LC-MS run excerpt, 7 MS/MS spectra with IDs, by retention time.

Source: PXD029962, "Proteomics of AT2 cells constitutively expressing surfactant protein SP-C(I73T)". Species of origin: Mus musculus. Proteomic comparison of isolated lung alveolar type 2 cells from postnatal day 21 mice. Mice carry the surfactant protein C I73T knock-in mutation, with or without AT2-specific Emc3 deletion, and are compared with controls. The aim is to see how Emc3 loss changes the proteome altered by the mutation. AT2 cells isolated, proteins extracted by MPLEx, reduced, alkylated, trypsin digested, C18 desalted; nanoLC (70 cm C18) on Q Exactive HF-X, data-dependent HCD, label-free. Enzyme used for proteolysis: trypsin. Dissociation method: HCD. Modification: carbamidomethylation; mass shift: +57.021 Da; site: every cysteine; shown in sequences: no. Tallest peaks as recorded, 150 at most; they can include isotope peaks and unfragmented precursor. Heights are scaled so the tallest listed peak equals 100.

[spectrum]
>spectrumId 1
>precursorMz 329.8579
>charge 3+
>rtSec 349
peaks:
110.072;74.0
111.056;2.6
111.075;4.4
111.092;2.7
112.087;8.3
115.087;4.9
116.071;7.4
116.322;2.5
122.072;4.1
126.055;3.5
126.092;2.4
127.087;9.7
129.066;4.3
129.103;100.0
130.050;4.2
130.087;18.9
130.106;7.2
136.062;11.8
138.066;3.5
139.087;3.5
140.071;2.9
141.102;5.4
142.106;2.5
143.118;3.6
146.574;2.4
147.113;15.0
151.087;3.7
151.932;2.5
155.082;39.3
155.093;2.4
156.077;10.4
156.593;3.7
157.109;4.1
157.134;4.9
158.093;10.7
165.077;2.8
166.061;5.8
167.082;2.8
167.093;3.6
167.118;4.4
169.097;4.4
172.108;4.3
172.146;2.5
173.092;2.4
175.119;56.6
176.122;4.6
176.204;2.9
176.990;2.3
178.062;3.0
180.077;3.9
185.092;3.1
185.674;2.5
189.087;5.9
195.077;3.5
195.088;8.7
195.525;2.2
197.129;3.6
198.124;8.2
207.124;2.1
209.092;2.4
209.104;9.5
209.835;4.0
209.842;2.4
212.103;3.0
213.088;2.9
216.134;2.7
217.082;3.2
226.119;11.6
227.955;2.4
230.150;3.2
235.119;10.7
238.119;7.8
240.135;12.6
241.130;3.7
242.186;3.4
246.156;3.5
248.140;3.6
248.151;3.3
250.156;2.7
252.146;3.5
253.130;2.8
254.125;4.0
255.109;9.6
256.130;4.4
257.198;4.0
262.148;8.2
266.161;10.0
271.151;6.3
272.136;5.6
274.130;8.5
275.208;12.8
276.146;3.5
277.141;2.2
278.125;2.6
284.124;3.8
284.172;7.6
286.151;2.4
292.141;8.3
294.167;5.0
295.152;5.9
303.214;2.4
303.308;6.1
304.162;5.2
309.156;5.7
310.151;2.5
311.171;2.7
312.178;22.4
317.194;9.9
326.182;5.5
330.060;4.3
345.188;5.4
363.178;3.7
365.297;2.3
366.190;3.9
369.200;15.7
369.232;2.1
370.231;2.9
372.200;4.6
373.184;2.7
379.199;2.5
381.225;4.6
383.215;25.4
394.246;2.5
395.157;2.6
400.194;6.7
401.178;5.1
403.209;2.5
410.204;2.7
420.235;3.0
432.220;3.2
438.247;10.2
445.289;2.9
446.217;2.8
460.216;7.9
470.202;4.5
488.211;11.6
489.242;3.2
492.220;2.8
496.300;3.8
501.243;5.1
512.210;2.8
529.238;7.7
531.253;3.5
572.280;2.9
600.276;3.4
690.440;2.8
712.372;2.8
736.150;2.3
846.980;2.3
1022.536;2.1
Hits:
#1 KKLEGGAER (0.90)
Modifications: none
Molecular formula: C41H74N14O14
Bond coverage: 5 of 8
Order not shown by the fragments: L3-E4, G6-A7
Peak labels: imm R-NH3 112.087 | b2++ 129.103 | y1-H2O 157.109 | y1-NH3 158.093 | y1 175.119 | y1 iso1 176.122 | b2 257.198 | y2-H2O 286.151 | y2 304.162 | y7++ 366.190 | y4 432.220 | y5 489.242 | y6-H2O 600.276

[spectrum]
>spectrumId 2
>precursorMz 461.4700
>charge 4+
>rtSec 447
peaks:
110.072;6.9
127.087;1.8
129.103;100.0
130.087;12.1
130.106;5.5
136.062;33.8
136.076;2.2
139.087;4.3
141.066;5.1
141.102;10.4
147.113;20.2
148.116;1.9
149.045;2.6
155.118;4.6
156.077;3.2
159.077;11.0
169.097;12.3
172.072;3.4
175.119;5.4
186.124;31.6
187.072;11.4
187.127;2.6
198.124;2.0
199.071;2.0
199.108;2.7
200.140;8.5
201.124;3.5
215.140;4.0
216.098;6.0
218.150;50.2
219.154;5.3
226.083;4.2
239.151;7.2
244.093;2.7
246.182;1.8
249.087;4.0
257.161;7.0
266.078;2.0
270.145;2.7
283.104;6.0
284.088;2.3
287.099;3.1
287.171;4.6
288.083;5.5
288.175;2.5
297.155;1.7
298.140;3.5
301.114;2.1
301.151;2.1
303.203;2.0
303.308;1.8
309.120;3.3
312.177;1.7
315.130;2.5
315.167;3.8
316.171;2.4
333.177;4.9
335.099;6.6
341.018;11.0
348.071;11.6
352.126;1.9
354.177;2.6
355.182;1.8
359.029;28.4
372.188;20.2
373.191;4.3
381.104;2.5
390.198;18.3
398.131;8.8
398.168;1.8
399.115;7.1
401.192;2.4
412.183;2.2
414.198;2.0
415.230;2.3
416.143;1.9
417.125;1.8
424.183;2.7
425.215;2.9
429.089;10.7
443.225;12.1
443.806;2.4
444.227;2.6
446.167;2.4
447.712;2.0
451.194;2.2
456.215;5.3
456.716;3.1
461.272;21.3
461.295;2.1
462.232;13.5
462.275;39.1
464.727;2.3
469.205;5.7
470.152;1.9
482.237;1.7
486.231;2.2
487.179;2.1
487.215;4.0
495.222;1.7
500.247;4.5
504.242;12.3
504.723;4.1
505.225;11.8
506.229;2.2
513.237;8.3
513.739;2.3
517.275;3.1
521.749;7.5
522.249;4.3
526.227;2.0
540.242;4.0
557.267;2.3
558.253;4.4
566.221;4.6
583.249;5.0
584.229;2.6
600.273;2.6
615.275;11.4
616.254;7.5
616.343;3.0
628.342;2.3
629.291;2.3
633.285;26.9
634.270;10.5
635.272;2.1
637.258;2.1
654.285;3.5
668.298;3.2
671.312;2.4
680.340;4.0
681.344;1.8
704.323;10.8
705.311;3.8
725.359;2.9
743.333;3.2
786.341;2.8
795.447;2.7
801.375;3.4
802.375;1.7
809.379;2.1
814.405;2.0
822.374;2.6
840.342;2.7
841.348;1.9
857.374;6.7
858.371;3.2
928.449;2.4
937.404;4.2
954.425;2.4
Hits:
#1 GKADAGKDANNPAENGDAK (0.99)
Modifications: none
Molecular formula: C73H119N25O31
Bond coverage: 16 of 18
Order not shown by the fragments: G1-K2, D8-A9
Peak labels: y1-H2O 129.103 | y1-NH3 130.087 | y1-H2O iso1 130.106 | y1 147.113 | y1 iso1 148.116 | AD-CO internal 159.077 | b2-NH3 169.097 | NG internal 172.072 | b2 186.124 | AD internal 187.072 | b2 iso1 187.127 | y2-H2O 200.140 | y2-NH3 201.124 | EN-CO internal 216.098 | y2 218.150 | y2 iso1 219.154 | EN-H2O internal 226.083 | b3-H2O 239.151 | EN internal 244.093 | b3 257.161 | NGD internal 287.099 | PAE internal 298.140 | DAN internal 301.114 | GKD internal 301.151 | AEN internal 315.130 | y3-H2O 315.167 | y3 333.177 | b4-H2O 354.177 | b4 372.188 | b4 iso1 373.191 | y4 390.198 | y8++ 401.192 | NPAE internal 412.183 | a5 415.230 | ENGD internal 416.143 | b5-H2O 425.215 | b5 443.225 | b5 iso1 444.227 | b10-NH3++ 456.215 | b10-NH3++ iso1 456.716 | b10++ 464.727 | PAENG internal 469.205 | b6-H2O 482.237 | y5-H2O 486.231 | y5-NH3 487.215 | b6 500.247 | y5 504.242 | b11-NH3++ 513.237 | b11-NH3++ iso1 513.739 | b11++ 521.749 | b11++ iso1 522.249 | PAENGD internal 584.229 | y6-H2O 615.275 | y6-NH3 616.254 | b7 628.342 | y6 633.285 | y7 704.323 | b8-H2O 725.359 | y8 801.375 | y8 iso1 802.375 | b9 814.405 | b10 928.449

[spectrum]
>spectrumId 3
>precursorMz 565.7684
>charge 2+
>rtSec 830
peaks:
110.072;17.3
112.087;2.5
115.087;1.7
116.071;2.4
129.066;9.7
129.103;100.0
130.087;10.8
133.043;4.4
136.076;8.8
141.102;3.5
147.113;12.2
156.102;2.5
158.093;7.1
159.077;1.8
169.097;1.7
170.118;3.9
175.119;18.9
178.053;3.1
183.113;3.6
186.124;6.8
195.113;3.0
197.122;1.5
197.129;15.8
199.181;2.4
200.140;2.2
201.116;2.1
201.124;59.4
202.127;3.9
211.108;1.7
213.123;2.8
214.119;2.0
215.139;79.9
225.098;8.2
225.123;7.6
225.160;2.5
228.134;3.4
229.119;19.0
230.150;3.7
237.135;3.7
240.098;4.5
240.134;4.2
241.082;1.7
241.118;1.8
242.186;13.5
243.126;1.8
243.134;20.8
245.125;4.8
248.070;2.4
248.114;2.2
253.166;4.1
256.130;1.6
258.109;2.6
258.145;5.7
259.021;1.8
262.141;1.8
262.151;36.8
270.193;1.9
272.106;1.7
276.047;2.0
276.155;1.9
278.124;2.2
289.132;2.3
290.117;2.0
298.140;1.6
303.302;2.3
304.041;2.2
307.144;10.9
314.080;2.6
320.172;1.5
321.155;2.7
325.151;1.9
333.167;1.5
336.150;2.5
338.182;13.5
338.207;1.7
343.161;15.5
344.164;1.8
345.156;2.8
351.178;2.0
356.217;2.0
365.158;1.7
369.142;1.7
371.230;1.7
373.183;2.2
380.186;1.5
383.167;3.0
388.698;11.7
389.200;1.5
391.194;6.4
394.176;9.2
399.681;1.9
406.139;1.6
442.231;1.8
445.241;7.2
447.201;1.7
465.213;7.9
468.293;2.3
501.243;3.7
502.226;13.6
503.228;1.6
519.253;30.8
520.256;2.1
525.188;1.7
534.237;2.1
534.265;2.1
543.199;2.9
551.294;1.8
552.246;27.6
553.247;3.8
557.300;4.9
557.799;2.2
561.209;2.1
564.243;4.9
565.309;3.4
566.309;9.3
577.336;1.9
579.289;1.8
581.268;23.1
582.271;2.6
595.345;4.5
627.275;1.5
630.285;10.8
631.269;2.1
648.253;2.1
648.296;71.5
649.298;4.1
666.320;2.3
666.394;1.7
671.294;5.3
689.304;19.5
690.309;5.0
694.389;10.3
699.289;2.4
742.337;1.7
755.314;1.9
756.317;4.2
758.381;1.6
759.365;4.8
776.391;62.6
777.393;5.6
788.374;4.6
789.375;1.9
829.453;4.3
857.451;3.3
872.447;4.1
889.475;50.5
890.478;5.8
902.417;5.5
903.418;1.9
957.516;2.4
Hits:
#1 DLNVHSASCK (0.99)
Modifications: only the fixed ones
Molecular formula: C45H75N15O17S
Bond coverage: 8 of 9
Order not shown by the fragments: D1-L2
Peak labels: imm H 110.072 | y1-H2O 129.103 | y1-NH3 130.087 | imm C(cam) 133.043 | y1 147.113 | a2 201.124 | a2 iso1 202.127 | b2-H2O 211.108 | b2 229.119 | y2-H2O 289.132 | y2-NH3 290.117 | y2 307.144 | b3-H2O 325.151 | y6-H2O++ 336.150 | b3 343.161 | b3 iso1 344.164 | y6++ 345.156 | NVH internal 351.178 | HSAS internal 383.167 | y3 394.176 | SASC internal 406.139 | b4 442.231 | y4-H2O 447.201 | y4 465.213 | y5-H2O 534.237 | a5 551.294 | y5 552.246 | y5 iso1 553.247 | b5 579.289 | b6 666.320 | y6-H2O 671.294 | y6 689.304 | y6 iso1 690.309 | y7 788.374 | y7 iso1 789.375 | y8 902.417 | y8 iso1 903.418

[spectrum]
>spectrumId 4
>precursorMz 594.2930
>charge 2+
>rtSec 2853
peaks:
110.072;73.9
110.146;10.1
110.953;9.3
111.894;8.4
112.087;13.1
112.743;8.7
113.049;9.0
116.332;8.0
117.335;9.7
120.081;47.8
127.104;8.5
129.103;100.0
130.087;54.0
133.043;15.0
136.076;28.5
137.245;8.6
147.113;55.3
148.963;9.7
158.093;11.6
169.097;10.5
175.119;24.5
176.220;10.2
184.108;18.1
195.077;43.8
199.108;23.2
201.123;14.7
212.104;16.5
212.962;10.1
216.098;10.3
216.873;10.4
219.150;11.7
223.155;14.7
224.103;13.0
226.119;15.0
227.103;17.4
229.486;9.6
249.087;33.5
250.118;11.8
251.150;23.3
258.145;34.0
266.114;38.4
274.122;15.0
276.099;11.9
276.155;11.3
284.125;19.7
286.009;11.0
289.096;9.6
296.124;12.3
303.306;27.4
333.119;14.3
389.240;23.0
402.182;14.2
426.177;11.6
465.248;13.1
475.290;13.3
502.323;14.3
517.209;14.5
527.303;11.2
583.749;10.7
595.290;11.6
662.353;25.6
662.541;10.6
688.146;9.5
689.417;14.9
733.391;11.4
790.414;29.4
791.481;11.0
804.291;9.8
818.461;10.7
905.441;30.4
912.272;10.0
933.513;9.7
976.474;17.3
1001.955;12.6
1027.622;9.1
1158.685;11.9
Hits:
#1 NPADGACLLEK (0.99)
Modifications: only the fixed ones
Molecular formula: C49H82N14O18S
Bond coverage: 9 of 10
Order not shown by the fragments: N1-P2
Peak labels: y1-H2O 129.103 | y1-NH3 130.087 | imm C(cam) 133.043 | y1 147.113 | a2 184.108 | b2-NH3 195.077 | b2 212.104 | y2-H2O 258.145 | b3-NH3 266.114 | y2 276.155 | PAD internal 284.125 | GAC internal 289.096 | y3 389.240 | GACL internal 402.182 | y4 502.323 | y5 662.353 | y6 733.391 | y7 790.414 | y8 905.441 | y9 976.474

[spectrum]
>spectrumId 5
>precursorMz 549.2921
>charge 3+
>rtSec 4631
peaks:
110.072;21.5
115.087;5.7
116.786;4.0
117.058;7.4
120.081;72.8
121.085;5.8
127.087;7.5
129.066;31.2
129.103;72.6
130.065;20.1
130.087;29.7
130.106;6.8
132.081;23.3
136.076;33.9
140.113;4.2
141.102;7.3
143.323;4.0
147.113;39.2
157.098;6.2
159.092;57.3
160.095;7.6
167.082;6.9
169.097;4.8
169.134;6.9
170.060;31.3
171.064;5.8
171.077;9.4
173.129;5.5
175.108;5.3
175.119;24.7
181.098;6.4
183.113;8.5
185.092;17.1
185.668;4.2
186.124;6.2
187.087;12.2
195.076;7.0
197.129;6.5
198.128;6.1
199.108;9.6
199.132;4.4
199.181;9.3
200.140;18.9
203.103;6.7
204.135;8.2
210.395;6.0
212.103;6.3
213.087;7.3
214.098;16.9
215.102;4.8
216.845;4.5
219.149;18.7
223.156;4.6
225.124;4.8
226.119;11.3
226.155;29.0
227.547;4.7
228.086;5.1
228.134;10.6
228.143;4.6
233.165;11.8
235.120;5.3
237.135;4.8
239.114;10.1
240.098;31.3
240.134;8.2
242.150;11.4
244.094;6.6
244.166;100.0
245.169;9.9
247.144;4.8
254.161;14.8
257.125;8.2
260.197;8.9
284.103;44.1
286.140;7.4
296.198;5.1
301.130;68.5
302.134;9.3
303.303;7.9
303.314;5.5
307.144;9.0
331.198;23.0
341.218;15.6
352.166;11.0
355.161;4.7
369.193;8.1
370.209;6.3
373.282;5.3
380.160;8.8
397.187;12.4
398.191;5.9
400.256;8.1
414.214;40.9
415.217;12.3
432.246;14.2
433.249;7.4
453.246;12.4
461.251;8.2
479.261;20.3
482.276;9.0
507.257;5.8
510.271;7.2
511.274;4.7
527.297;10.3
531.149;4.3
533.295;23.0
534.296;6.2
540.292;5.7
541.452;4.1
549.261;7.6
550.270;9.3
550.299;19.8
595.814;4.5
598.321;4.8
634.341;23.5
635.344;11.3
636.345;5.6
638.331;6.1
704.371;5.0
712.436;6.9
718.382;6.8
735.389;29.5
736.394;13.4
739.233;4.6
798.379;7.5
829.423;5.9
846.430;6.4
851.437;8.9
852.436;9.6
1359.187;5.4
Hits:
#1 WNLLQQQTTTTSPK (0.99)
Modifications: none
Molecular formula: C72H116N20O24
Bond coverage: 10 of 13
Order not shown by the fragments: W1-N2
Peak labels: y1-H2O 129.103 | y1-NH3 130.087 | y1-H2O iso1 130.106 | y1 147.113 | y3-H2O++ 157.098 | imm W 159.092 | imm W iso1 160.095 | y2-H2O 226.155 | y2 244.166 | y2 iso1 245.169 | b2-NH3 284.103 | TSP internal 286.140 | b2 301.130 | b2 iso1 302.134 | y3 331.198 | NLL internal 341.218 | LQQ internal 370.209 | b3-NH3 397.187 | b3-NH3 iso1 398.191 | b3 414.214 | b3 iso1 415.217 | y4 432.246 | y4 iso1 433.249 | b4-NH3 510.271 | b4-NH3 iso1 511.274 | b4 527.297 | y5 533.295 | y5 iso1 534.296 | y6 634.341 | y6 iso1 635.344 | y6 iso2 636.345 | b5-NH3 638.331 | y7 735.389 | y7 iso1 736.394

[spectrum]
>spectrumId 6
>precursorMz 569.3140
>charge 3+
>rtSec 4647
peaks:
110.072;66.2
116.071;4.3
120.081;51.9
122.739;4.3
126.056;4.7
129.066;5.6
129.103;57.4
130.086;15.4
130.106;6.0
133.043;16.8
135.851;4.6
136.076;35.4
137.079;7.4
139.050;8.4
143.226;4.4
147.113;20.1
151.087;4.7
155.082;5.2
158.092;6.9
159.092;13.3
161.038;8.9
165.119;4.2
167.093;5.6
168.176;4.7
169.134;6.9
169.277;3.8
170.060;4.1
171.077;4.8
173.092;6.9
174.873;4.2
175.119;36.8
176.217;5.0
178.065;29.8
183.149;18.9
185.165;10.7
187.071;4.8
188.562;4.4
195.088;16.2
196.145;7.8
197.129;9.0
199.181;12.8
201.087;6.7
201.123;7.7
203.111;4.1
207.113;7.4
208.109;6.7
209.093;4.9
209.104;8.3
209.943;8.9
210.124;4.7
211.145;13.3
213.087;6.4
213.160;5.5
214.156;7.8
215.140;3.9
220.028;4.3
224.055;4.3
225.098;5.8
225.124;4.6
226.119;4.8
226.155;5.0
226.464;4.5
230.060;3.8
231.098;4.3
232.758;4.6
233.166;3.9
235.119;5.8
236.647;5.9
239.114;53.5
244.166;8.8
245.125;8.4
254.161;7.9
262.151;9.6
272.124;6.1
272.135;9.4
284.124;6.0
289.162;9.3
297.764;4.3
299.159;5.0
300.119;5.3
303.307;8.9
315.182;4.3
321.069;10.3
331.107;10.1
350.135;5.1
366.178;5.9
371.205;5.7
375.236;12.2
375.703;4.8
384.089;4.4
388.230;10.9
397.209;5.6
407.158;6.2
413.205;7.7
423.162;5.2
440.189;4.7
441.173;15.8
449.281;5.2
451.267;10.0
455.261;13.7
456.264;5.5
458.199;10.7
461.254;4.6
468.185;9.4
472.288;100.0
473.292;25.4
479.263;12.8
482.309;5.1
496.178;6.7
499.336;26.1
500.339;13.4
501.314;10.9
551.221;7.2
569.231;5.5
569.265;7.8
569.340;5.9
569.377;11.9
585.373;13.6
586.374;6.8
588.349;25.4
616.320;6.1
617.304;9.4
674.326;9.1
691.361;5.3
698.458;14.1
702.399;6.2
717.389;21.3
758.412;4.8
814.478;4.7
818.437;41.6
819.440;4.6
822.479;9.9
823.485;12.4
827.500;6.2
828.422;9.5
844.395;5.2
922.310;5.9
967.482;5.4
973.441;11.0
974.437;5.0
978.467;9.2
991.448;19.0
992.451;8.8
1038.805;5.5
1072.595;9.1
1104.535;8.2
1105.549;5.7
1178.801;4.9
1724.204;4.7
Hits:
#1 QPASLHGSTELLPLSR (0.99)
Modifications: none
Molecular formula: C74H124N22O24
Bond coverage: 9 of 15
Order not shown by the fragments: Q1-P2, A3-H6, G7-T9
Peak labels: imm H 110.072 | y1-NH3 158.092 | y1 175.119 | b2-H2O 208.109 | b2-NH3 209.093 | b2 226.119 | y4++ 236.647 | y2-NH3 245.125 | y2 262.151 | b4-H2O 366.178 | y3 375.236 | y4-NH3 455.261 | y4-NH3 iso1 456.264 | y4 472.288 | y4 iso1 473.292 | b5-H2O 479.263 | y5 585.373 | y5 iso1 586.374 | b6-H2O 616.320 | b6-NH3 617.304 | b7-NH3 674.326 | y6 698.458 | y7 827.500 | b10-NH3 991.448 | b10-NH3 iso1 992.451 | y10 1072.595 | b11-NH3 1104.535

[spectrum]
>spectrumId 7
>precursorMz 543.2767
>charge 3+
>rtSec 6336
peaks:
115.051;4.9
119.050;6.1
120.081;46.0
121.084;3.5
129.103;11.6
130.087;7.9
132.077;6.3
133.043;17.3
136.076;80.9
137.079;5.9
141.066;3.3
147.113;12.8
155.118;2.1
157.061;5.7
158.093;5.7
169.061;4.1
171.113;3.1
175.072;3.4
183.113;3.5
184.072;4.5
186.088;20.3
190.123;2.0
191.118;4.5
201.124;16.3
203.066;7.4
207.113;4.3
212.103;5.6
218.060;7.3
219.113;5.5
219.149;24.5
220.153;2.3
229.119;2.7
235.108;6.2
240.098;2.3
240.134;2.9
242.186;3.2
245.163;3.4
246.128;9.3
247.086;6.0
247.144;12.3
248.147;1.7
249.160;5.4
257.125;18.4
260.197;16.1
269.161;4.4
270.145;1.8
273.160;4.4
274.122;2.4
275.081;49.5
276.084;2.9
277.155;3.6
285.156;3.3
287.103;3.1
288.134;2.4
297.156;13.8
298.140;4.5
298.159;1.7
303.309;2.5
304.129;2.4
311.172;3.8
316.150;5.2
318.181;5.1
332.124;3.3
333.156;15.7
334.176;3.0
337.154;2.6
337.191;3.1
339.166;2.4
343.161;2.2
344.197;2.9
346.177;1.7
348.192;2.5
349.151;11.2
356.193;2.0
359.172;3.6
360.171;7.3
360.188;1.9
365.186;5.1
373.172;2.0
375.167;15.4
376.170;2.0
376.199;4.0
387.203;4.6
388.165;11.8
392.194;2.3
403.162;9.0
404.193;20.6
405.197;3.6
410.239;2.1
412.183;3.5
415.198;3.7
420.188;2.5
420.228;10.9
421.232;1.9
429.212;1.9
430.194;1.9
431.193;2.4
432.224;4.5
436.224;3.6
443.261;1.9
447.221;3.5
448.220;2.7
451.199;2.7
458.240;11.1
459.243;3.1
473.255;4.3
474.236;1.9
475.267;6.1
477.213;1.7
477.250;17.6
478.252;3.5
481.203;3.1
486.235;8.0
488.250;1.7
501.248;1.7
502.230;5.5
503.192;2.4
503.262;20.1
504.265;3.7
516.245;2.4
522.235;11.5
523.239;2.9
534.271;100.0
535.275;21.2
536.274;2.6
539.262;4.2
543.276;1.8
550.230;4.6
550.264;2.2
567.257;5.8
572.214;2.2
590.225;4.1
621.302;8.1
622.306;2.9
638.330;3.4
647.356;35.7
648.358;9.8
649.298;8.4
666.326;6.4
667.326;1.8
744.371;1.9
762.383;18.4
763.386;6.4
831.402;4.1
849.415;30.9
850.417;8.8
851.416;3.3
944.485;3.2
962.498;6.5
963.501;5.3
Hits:
#1 VFANAYLSDLGGCIK (0.99)
Modifications: only the fixed ones
Molecular formula: C73H114N18O22S
Bond coverage: 13 of 14
Order not shown by the fragments: V1-F2
Peak labels: GG internal 115.051 | imm F 120.081 | imm F iso1 121.084 | y1-H2O 129.103 | y1-NH3 130.087 | imm C(cam) 133.043 | imm Y 136.076 | imm Y iso1 137.079 | y1 147.113 | AN-CO internal 158.093 | LG internal 171.113 | SD-CO internal 175.072 | LS-H2O internal 183.113 | AN internal 186.088 | FA-CO internal 191.118 | LS internal 201.124 | SD internal 203.066 | AY-CO internal 207.113 | GC internal 218.060 | FA internal 219.113 | a2 219.149 | a2 iso1 220.153 | DL internal 229.119 | AY internal 235.108 | y2-H2O 242.186 | CI-CO internal 246.128 | b2 247.144 | b2 iso1 248.147 | YL-CO internal 249.160 | ANA internal 257.125 | y2 260.197 | CI internal 274.122 | GGC internal 275.081 | GGC internal iso1 276.084 | YL internal 277.155 | LSD-H2O internal 298.140 | LSD internal 316.150 | b3 318.181 | FAN internal 333.156 | DLGG internal 343.161 | AYL internal 348.192 | NAY internal 349.151 | SDLG internal 373.172 | LGGC internal 388.165 | FANA internal 404.193 | FANA internal iso1 405.197 | b4-NH3 415.198 | ANAY internal 420.188 | y3 420.228 | y3 iso1 421.232 | b4 432.224 | a5 475.267 | y4 477.250 | y4 iso1 478.252 | b5-NH3 486.235 | b5 503.262 | b5 iso1 504.265 | y5 534.271 | y5 iso1 535.275 | y5 iso2 536.274 | parent+++ 543.276 | a6 638.330 | y6 647.356 | y6 iso1 648.358 | b6-NH3 649.298 | b6 666.326 | b6 iso1 667.326 | y7-H2O 744.371 | y7 762.383 | y7 iso1 763.386 | y8-H2O 831.402 | y8 849.415 | y8 iso1 850.417 | y8 iso2 851.416 | y9-H2O 944.485 | y9 962.498 | y9 iso1 963.501